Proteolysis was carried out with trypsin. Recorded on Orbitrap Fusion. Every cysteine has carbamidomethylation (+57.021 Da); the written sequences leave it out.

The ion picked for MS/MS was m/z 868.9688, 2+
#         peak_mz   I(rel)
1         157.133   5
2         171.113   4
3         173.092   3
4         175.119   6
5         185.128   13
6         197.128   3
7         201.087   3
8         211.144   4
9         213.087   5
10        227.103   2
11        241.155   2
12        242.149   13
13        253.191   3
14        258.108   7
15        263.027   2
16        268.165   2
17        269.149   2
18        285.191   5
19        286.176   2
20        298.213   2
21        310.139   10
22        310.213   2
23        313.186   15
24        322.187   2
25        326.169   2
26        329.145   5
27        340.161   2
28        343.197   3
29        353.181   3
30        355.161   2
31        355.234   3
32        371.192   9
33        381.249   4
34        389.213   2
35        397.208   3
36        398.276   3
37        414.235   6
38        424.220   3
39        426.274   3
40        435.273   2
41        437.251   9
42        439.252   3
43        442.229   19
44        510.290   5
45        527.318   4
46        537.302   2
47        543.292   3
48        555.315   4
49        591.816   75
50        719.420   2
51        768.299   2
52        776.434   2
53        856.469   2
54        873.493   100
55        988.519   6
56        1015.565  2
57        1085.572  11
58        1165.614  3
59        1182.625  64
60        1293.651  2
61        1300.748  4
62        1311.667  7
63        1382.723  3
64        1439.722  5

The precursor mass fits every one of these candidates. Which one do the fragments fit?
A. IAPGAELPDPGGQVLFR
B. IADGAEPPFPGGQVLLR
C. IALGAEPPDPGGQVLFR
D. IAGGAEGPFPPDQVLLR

C, IALGAEPPDPGGQVLFR. Counting the matched b and y ions gives 11 for A, 2 for B, 19 for C and 3 for D.

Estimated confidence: almost certain
Marked peaks:
175.12,y1
322.19,y2
435.27,y3
719.42,y6
776.43,y7
873.49,y8
437.25,y8++
988.52,y9
1085.57,y10
543.29,y10++
1182.63,y11
591.82,y11++
1311.67,y12
1439.72,y14
185.13,b2
298.21,b3
355.23,b4
426.27,b5
555.32,b6
856.47,y8-NH3
1293.65,y12-H2O
537.30,b6-H2O
157.13,a2
398.28,a5
527.32,a6
171.11,internal LG
173.09,internal AE-CO
201.09,internal AE
213.09,internal PD
227.10,internal EP
242.15,internal ALG
258.11,internal GAE
310.14,internal PPD
313.19,internal ALGA
340.16,internal PGGQ
355.16,internal GAEP
371.19,internal LGAE